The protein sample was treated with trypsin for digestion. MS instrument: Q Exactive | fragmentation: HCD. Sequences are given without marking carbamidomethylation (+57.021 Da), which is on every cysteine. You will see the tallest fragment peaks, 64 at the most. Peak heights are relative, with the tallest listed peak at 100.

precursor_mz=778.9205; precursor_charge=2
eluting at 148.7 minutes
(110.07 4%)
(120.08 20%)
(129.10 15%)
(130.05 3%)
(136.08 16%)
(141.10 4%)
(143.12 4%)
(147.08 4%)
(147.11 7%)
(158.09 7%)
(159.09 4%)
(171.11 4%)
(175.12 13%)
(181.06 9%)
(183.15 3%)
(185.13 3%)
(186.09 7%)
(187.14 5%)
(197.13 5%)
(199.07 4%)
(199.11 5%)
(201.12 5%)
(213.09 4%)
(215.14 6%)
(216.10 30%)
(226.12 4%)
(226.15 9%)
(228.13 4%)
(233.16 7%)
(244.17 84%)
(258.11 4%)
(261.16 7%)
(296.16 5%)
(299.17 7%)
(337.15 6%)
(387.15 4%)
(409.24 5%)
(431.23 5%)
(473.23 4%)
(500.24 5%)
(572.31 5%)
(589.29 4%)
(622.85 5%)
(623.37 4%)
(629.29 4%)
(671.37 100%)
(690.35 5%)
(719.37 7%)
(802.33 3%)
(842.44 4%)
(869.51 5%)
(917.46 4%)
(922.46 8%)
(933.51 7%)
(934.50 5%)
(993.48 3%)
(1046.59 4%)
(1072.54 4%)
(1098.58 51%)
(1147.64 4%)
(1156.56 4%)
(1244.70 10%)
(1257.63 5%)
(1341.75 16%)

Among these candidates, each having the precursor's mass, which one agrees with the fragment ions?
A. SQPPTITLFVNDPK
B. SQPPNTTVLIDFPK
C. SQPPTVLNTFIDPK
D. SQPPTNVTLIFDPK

Option A. Matched b and y fragment ions: 12 for A, 8 for B, 9 for C and 9 for D.

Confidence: 99%
Fragment matches: 120.08 -> F immonium, 129.10 -> y1-18, 147.11 -> y1, 171.11 -> PT-28 internal, 187.14 -> TI-28 internal, 197.13 -> TI-18 internal, 199.07 -> b2-17, 199.11 -> PT internal, 213.09 -> DP internal, 215.14 -> TI internal, 216.10 -> b2, 226.12 -> QP internal, 226.15 -> y2-18, 233.16 -> LF-28 internal, 244.17 -> y2, 261.16 -> LF internal, 296.16 -> PPT internal, 409.24 -> PPTI internal, 473.23 -> y4, 572.31 -> y5, 622.85 -> y11^2, 671.37 -> y12^2, 719.37 -> y6, 1046.59 -> y9, 1147.64 -> y10, 1244.70 -> y11, 1341.75 -> y12